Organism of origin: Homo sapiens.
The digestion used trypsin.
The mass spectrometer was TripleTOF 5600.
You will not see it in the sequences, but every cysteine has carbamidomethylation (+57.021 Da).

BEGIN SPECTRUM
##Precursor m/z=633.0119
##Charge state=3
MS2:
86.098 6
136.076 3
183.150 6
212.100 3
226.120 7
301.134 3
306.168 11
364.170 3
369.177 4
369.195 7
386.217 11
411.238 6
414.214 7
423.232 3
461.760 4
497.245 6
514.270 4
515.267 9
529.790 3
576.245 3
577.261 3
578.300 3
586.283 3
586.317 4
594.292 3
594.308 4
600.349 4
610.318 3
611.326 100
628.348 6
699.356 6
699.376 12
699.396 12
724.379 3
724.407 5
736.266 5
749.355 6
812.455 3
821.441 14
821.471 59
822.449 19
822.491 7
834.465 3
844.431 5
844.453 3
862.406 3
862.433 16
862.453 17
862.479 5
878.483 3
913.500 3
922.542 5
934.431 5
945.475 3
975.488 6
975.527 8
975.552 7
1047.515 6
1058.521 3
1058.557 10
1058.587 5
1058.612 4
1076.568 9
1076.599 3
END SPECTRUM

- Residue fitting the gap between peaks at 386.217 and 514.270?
  Here the gap is 128.053, a match for glutamine (Q) with its residue mass of 128.059.

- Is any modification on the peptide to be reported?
  The answer is no.

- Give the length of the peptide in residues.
  Residues: 16.

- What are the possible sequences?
  IYHTIAYLTPLPQPNR
Confidence in the match: secure

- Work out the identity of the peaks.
  86.098 Imm-L/I | 136.076 Imm-Y | 226.120 PQ internal | 306.168 y5^2 | 369.195 y3-NH3 | 386.217 y3 | 411.238 y7^2 | 414.214 b3 | 461.760 y8^2 | 497.245 b4-H2O | 514.270 y4 | 515.267 b4 | 529.790 b9-H2O^2 | 594.292 y5-NH3 | 600.349 a5 | 611.326 y5 | 628.348 b5 | 699.376 b6 | 724.407 y6 | 821.471 y7 | 844.431 b7-H2O | 862.453 b7 | 975.527 b8 | 1058.557 b9-H2O | 1076.568 b9